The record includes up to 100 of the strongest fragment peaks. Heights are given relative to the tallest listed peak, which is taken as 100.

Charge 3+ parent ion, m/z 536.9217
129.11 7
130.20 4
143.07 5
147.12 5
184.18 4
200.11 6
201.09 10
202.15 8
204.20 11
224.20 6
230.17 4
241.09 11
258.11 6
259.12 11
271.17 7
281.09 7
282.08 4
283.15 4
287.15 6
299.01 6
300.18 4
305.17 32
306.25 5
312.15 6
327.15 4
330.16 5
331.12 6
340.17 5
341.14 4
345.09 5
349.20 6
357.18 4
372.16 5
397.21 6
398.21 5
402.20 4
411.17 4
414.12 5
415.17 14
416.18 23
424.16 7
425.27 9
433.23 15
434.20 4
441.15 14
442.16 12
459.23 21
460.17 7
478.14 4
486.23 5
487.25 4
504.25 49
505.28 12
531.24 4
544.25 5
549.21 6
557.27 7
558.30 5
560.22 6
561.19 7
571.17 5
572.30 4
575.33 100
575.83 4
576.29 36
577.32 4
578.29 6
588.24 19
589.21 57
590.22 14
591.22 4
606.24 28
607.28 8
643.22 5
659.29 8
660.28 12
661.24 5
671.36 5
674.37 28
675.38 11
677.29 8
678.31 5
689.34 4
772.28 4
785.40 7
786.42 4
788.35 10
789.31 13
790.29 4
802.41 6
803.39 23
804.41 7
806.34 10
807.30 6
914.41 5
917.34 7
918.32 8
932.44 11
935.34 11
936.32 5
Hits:
1. QESNFAEEVAAQTGK | 0.99
Mass error: +0.3 ppm; Intensity explained: 64%; Bond coverage: 13 of 14; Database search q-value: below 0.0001; From protein: Elongation factor Ts (tsf, Q116Q3); Species: Trichodesmium erythraeum; Observed mass: 1607.743 Da; Stretches of unproven order: Q1-E2
Annotation:
y1-H2O 129.11
y1 147.12
y2 204.20
b2-NH3 241.09
b2 258.11
y3-H2O 287.15
y3 305.17
b3-H2O 327.15
b3 345.09
y8 2+ 402.20
y4-H2O 415.17
y4-NH3 416.18
y4 433.23
y4 isotope 434.20
b4-H2O 441.15
b4 or b8-H2O 2+ 459.23
y5-H2O 486.23
y5 504.25
y5 isotope 505.28
y6-H2O 557.27
y6 575.33
y11 2+ 575.83
b5-H2O 588.24
b11 2+ or b5-NH3 589.21
b5 606.24
b5 isotope 607.28
b6-H2O 659.29
b6-NH3 660.28
b6-NH3 isotope 661.24
y7 674.37
y7 isotope 675.38
b6 677.29
b7-H2O 788.35
b7-NH3 789.31
b7-NH3 isotope 790.29
y8 803.39
y8 isotope 804.41
b7 806.34
b7 isotope 807.30
y9 932.44
b8 935.34
b8 isotope 936.32

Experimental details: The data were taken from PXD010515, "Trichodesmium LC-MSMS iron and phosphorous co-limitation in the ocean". Sample origin: Trichodesmium erythraeum IMS101. Recorded for this sample: strain: IMS101. Proteins were proteolysed with trypsin. Source instrument: Orbitrap Fusion. MS2 resolution: low (0.5 m/z tolerance).